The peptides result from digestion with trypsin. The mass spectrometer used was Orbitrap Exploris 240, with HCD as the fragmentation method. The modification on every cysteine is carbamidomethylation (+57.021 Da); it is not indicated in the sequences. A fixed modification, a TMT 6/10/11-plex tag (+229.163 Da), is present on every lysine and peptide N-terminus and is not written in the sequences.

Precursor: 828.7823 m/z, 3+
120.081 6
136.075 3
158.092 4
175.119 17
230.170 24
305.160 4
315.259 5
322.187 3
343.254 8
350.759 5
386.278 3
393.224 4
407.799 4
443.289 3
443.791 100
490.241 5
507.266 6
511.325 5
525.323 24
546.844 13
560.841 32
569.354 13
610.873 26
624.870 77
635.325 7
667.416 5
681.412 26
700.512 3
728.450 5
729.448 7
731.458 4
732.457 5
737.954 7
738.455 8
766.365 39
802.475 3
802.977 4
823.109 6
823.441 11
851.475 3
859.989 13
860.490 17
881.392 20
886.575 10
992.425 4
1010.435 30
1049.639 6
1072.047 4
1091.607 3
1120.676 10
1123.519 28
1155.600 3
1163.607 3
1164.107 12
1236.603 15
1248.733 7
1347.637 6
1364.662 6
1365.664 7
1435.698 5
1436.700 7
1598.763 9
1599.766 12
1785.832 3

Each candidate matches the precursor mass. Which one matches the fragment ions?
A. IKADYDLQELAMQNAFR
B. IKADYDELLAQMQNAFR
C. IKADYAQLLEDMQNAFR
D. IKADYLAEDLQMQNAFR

Selected: C, IKADYAQLLEDMQNAFR. Matched b and y ions: 18 for A, 18 for B, 29 for C and 18 for D.

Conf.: 99%
Annotated peaks: b_4^2 = 443.791, b_7^2 = 624.870, y_6 = 766.365, b_6^2 = 560.841, y_8 = 1010.435, y_9 = 1123.519, b_8^2 = 681.412, b_5^2 = 525.323, whole tag = 230.170, y_7 = 881.392, y_1 = 175.119, b_11^2 iso1 = 860.490, y_10 = 1236.603, b_11^2 = 859.989, y_13 iso1 = 1599.766, p-17^3 iso1 = 823.441, b_6 = 1120.676, b_4 = 886.575, y_13 = 1598.763, b_9^2 iso1 = 738.455, b_1 = 343.254, b_9^2 = 737.954, b_7 = 1248.733, b_9-17^2 = 729.448, y_5 = 635.325, y_12 iso1 = 1436.700, y_11 iso1 = 1365.664, p-17^3 = 823.109, b_5 = 1049.639, Imm-F = 120.081, y_11-17 = 1347.637, y_11 = 1364.662, y_4 = 507.266, y_4-17 = 490.241, y_12 = 1435.698, a_1 = 315.259, b_2^2 = 350.759, b_10^2 iso1 = 802.977, y_3 = 393.224, y_1-17 = 158.092, y_2-17 = 305.160, y_8-18 = 992.425, Imm-Y = 136.075, b_3^2 = 386.278, y_2 = 322.187, b_2 = 700.512, b_11-17^2 = 851.475, b_10^2 = 802.475